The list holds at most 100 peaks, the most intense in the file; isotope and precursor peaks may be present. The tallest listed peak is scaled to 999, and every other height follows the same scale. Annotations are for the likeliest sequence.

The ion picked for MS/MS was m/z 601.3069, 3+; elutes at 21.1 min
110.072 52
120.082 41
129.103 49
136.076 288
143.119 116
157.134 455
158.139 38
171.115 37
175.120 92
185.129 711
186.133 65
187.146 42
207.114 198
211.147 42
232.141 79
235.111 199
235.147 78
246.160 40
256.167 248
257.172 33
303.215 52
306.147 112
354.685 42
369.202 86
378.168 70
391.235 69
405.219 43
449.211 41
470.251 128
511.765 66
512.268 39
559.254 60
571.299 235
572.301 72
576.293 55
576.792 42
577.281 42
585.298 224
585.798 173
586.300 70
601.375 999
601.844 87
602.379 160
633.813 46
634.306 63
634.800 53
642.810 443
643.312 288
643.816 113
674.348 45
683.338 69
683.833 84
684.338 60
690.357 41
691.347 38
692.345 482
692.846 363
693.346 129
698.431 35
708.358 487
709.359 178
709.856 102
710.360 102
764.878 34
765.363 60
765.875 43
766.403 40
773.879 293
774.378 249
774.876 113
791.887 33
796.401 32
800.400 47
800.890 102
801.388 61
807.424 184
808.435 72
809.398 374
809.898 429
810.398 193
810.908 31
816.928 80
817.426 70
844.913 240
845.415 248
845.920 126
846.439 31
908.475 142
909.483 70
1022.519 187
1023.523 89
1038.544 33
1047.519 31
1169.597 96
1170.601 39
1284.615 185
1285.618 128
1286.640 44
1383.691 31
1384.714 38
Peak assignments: 175.12 y1, 232.14 y2, 369.20 y3, 470.25 y4, 571.30 y5, 708.36 y6, 354.69 y6^2+, 807.42 y7, 908.48 y8, 1022.52 y9, 511.77 y9^2+, 1169.60 y10, 585.30 y10^2+, 1284.62 y11, 642.81 y11^2+, 1383.69 y12, 692.35 y12^2+, 773.88 y13^2+, 809.40 y14^2+, 844.91 y15^2+, 185.13 b2, 256.17 b3, 690.36 y6-18, 576.29 y10-18^2+, 633.81 y11-18^2+, 634.31 y11-17^2+, 683.34 y12-18^2+, 683.83 y12-17^2+, 764.88 y13-18^2+, 765.36 y13-17^2+, 800.40 y14-18^2+, 800.89 y14-17^2+, 157.13 a2, 207.11 internal-AY-28, 235.11 internal-AY, 306.15 internal-AAY, 378.17 internal-YVD, 405.22 internal-AAYV, 110.07 immonium H, 120.08 immonium F, 136.08 immonium Y, 158.14 a2 13C, 186.13 b2 13C, 257.17 b3 13C, 512.27 y9^2+ 13C, 572.30 y5 13C, 576.79 y10-18^2+ 13C, 585.80 y10^2+ 13C, 586.30 y10^2+ 13C2, 643.31 y11^2+ 13C, 643.82 y11^2+ 13C2, 684.34 y12-17^2+ 13C, 692.85 y12^2+ 13C, 693.35 y12^2+ 13C2, 709.36 y6 13C, 710.36 y6 13C2, 774.38 y13^2+ 13C, 774.88 y13^2+ 13C2, 801.39 y14-17^2+ 13C, 809.90 y14^2+ 13C, 810.40 y14^2+ 13C2, 845.42 y15^2+ 13C, 845.92 y15^2+ 13C2, 909.48 y8 13C, 1023.52 y9 13C, 1170.60 y10 13C, 1285.62 y11 13C
Peptide: IAAYVDFNTVHTTHGR (prob. 99%)
Modifications: none; Formula: C80H120N24O24; Calculated mass: 1800.8907 Da; Mass error: +4.5 ppm; Share of listed intensity explained: 79%; Backbone bonds with an ion: 15 of 15; Protein: 2-oxoacid:ferredoxin oxidoreductase subunit beta (C3Y92_08660, A0A4V0YQS2); Residues: 61-76

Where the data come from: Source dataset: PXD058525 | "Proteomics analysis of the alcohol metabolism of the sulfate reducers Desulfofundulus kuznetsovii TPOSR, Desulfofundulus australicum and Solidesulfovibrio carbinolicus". Conditions of this sample: material: cells; genotype: wild type; treatment: electron donor: methanol; dose: 20 mM; medium: sulfate basal medium with cobalt and vitamin B12; time: mid-exponential phase. The digest was prepared with trypsin. Spectra were acquired by HCD fragmentation; the instrument was Orbitrap Exploris 480.